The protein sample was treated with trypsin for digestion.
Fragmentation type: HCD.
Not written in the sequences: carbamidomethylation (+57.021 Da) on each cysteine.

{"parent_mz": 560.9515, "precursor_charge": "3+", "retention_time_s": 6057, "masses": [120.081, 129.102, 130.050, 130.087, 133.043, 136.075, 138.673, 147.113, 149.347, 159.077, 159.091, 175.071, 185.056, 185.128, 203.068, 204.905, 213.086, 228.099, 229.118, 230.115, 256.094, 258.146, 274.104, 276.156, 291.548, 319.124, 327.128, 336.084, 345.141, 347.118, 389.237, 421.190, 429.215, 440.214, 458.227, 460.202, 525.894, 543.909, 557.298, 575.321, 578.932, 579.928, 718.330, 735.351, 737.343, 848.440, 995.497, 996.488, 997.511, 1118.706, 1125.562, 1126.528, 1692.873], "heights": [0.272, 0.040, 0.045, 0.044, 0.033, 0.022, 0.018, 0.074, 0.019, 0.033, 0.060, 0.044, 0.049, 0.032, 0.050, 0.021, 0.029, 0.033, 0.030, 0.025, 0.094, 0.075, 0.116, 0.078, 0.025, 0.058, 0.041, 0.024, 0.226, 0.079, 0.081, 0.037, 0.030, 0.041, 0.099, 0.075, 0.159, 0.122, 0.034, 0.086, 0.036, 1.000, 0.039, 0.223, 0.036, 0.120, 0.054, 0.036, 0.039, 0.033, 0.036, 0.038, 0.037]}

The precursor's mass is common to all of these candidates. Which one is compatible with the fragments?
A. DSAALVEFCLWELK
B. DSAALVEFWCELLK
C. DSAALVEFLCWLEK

The answer is C.

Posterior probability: 99%
Assigned peaks:
- Imm-F, 120.081
- b4, 345.141
- y5, 735.351
- y6, 848.440
- b3, 274.104
- b5, 458.227
- b3-H2O, 256.094
- y4, 575.321
- y3, 389.237
- CW internal, 347.118
- y2, 276.156
- y2-H2O, 258.146
- LCW internal, 460.202
- y1, 147.113
- Imm-W, 159.091
- CW-CO internal, 319.124
- y7, 995.497
- b2, 203.068
- b2-H2O, 185.056
- a2, 175.071
- y1-NH3, 130.087
- b4-H2O, 327.128
- b5-H2O, 440.214
- y1-H2O, 129.102
- y5-NH3, 718.330
- FLC internal, 421.190
- b6, 557.298
- SA internal, 159.077
- Imm-C(cam), 133.043
- AL internal, 185.128
- VE internal, 229.118
- WLE internal, 429.215
- SAA internal, 230.115